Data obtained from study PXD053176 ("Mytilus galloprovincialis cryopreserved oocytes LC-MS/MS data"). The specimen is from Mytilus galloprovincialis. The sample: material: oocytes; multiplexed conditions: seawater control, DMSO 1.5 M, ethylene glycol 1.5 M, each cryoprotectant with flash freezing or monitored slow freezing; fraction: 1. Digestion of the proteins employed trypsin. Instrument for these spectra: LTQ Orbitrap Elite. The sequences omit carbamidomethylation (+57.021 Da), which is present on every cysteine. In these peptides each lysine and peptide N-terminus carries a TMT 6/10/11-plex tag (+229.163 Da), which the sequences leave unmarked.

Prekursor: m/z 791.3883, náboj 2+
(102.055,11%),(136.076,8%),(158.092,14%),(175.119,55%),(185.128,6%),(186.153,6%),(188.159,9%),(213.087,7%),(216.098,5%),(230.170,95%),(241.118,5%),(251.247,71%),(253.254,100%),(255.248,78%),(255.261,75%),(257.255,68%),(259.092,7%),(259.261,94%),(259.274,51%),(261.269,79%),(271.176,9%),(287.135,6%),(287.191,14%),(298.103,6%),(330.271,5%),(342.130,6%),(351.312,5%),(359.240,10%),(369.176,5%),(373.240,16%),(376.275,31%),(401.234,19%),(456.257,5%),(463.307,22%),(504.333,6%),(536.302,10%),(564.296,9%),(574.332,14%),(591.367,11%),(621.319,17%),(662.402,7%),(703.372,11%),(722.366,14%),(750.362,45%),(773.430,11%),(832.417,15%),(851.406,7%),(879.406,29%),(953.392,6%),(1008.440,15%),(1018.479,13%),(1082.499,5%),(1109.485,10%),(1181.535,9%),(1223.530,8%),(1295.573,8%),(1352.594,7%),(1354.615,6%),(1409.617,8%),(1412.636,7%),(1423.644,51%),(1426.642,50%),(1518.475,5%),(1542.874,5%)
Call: GNYGEEETNALR - near certain
PTMs: only the fixed ones
Monoisotopic mass: 1580.7634 Da
Explained intensity: 35%
Bonds covered: 10 of 11
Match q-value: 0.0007
From protein: Saposin (MGAL_10B053770, A0A8B6CI62)
Position in protein: 924-935
Peaks accounted for: 102.055 = Imm-E, 136.076 = Imm-Y, 158.092 = y1-NH3, 175.119 = y1, 230.170 = cleaved tag, 271.176 = y2-NH3, 287.135 = int. TNA, 287.191 = b1, 359.240 = y3, 373.240 = a2, 401.234 = b2, 456.257 = y4-NH3, 536.302 = a3, 564.296 = b3, 574.332 = y5, 621.319 = b4, 703.372 = y6, 722.366 = a5, 750.362 = b5, 832.417 = y7, 851.406 = a6, 879.406 = b6, 1008.440 = b7, 1018.479 = y9, 1109.485 = b8, 1181.535 = y10, 1223.530 = b9, 1295.573 = y11